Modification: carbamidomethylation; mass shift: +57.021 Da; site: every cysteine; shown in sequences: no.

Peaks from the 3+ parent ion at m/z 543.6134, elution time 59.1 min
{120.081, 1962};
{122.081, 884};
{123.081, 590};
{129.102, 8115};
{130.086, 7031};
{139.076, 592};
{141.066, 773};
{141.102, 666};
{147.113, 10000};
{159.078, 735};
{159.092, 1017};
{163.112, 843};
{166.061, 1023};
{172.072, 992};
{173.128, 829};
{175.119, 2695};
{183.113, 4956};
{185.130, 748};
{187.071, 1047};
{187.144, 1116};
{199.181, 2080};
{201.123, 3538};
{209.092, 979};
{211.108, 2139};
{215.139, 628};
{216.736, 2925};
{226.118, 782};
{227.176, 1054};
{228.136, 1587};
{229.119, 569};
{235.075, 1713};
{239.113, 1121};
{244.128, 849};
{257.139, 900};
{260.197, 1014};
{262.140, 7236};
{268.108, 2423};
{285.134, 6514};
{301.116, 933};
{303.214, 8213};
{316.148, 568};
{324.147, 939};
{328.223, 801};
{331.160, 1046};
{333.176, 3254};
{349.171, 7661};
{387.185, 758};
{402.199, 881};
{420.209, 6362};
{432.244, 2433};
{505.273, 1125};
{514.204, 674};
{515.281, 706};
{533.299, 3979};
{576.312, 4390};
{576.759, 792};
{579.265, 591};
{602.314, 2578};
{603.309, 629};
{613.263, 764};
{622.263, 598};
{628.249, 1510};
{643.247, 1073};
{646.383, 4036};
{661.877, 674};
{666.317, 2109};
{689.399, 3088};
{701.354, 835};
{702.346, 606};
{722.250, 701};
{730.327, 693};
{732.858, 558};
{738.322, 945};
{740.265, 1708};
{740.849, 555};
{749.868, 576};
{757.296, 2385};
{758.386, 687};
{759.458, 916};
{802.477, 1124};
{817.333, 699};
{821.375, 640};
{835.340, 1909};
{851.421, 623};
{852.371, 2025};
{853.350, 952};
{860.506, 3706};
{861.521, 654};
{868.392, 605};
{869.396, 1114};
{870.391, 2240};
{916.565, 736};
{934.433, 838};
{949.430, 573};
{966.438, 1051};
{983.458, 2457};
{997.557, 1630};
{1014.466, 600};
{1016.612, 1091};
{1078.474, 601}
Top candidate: INGEW(diox)HTIILASDK (probable)
Share of listed intensity explained: 45%
Bonds covered: 11 of 13
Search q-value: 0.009
Observed mass: 1627.818 Da
Order not shown by the fragments: G3-W5
Fragment matches: 129.102 [y1-H2O], 130.086 [y1-NH3], 147.113 [y1], 159.092 [W immonium], 211.108 [b2-NH3], 228.136 [b2], 244.128 [y2-H2O], 262.140 [y2], 301.116 [internal NGE], 328.223 [internal TII], 331.160 [y3-H2O], 349.171 [y3], 387.185 [internal LASD], 402.199 [y4-H2O], 420.209 [y4], 515.281 [y5-H2O], 533.299 [y5], 646.383 [y6], 701.354 [y12²⁺], 732.858 [b13-H2O²⁺], 749.868 [y13-NH3²⁺], 758.386 [y13²⁺], 759.458 [y7], 852.371 [b7-H2O], 853.350 [b7-NH3], 860.506 [y8], 870.391 [b7], 966.438 [b8-NH3], 983.458 [b8], 997.557 [y9]

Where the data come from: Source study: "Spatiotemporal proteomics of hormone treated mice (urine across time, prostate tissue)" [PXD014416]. Organism(s): Mus musculus. Experimental condition: material: urine; treatment: untreated (before hormone pellet); time: 0 weeks. Proteins were digested with trypsin. These are HCD spectra acquired on Q Exactive.